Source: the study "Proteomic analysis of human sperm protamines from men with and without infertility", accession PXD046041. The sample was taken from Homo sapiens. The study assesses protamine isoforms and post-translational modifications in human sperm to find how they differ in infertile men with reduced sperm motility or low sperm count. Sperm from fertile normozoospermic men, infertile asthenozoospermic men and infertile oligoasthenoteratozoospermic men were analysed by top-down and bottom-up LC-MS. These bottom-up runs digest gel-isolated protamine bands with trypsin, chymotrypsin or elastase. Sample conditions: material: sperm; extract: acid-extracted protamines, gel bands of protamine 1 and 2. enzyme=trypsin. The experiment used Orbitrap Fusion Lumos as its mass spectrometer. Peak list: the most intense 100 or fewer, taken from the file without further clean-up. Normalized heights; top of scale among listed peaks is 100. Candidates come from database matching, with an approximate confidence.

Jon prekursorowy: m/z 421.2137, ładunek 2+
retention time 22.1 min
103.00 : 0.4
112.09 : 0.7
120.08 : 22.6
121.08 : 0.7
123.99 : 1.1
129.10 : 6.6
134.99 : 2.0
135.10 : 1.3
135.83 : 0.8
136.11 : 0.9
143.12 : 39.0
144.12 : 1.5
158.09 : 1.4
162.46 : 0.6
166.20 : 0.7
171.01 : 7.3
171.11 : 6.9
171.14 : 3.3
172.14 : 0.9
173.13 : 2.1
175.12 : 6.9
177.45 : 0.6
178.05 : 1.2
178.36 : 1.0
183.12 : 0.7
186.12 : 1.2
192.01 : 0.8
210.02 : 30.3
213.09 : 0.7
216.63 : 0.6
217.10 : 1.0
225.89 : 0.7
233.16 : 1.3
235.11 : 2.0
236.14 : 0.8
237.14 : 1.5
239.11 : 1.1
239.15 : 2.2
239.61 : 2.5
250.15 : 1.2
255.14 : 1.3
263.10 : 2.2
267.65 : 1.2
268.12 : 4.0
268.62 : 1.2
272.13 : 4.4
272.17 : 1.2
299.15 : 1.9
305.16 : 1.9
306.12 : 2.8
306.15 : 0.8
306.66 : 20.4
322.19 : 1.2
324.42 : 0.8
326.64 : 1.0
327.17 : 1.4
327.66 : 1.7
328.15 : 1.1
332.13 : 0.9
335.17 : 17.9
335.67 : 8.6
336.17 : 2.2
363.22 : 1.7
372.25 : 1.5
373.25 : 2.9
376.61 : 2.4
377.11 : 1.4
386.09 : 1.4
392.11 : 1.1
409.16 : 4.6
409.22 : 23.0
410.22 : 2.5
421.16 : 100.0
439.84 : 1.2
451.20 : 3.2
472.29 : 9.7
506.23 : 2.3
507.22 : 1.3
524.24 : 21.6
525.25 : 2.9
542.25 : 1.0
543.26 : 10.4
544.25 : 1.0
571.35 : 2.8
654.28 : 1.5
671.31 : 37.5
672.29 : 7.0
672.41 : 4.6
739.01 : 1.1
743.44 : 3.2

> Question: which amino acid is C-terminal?
Arginine, written R.

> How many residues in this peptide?
7 residues.

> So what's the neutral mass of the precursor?
840.413 Da, found by subtracting 1.00728 from the m/z and multiplying the difference by 2.

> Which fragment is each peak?
112.09 imm(R-NH3) | 120.08 imm(F) | 121.08 imm(F) 13C | 143.12 a2 | 144.12 a2 13C | 158.09 y1-NH3 | 171.11 b2 | 175.12 y1 | 217.10 int(SF-H2O) | 235.11 int(SF) | 263.10 int(FD) | 305.16 y2-NH3 | 322.19 y2 | 336.17 y5++ | 409.22 y3 | 410.22 y3 13C | 506.23 y4-H2O | 507.22 y4-NH3 | 524.24 y4 | 525.25 y4 13C | 654.28 y5-NH3 | 671.31 y5

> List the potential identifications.
GLFDSFR, probability 0.99

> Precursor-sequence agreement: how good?
Since the calculated m/z is 421.2138, the error works out to -0.2 ppm.